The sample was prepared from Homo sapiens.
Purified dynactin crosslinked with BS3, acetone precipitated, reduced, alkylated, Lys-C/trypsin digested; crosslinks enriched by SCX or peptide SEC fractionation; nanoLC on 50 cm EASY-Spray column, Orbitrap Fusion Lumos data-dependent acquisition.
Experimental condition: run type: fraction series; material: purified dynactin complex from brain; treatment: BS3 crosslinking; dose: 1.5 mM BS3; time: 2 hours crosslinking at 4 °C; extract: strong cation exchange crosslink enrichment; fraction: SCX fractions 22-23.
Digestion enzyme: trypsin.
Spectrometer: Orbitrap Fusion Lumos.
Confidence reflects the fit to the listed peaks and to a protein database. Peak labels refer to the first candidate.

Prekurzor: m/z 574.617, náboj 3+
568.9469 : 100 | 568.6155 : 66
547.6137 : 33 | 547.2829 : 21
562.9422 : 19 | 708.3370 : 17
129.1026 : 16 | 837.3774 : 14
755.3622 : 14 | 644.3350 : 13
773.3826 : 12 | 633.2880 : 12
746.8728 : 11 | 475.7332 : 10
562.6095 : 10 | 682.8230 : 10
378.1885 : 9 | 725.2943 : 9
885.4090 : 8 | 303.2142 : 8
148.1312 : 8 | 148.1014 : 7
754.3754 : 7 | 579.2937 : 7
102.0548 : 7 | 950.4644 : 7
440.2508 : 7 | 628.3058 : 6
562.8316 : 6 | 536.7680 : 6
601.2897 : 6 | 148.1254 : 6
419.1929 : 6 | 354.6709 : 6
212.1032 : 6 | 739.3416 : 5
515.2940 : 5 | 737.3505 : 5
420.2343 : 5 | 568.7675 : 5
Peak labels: 303.2142 [y(2)], 579.2937 [y(4)], 708.3370 [y(5)], 354.6709 [y(5)^2], 837.3774 [y(6)], 419.1929 [y(6)^2], 950.4644 [y(7)], 475.7332 [y(7)^2], 568.7675 [y(9)^2], 633.2880 [y(10)^2], 682.8230 [y(11)^2], 746.8728 [y(12)^2], 129.1026 [y(1)-H2O], 515.2940 [y(4)-CH4SO], 644.3350 [y(5)-CH4SO], 773.3826 [y(6)-CH4SO], 536.7680 [y(9)-CH4SO^2], 601.2897 [y(10)-CH4SO^2], 212.1032 [b(2)-H2O], 440.2508 [b(4)-NH3], 754.3754 [b(7)-H2O], 755.3622 [b(7)-NH3], 568.6155 [prec-H2O^3], 568.9469 [prec-NH3^3], 102.0548 [immonium E]
Likeliest peptide: QTKVEGELEEM(+15.99)ERK (near certain, 99%)
Calculated mass: 1720.8302 Da
Share of listed intensity explained: 70%
Cleavages seen: 9 of 13
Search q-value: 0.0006
Protein: Myosin-10 (MYH10, P35580)
Location: 868-881
Species: Homo sapiens
Observed mass: 1720.829 Da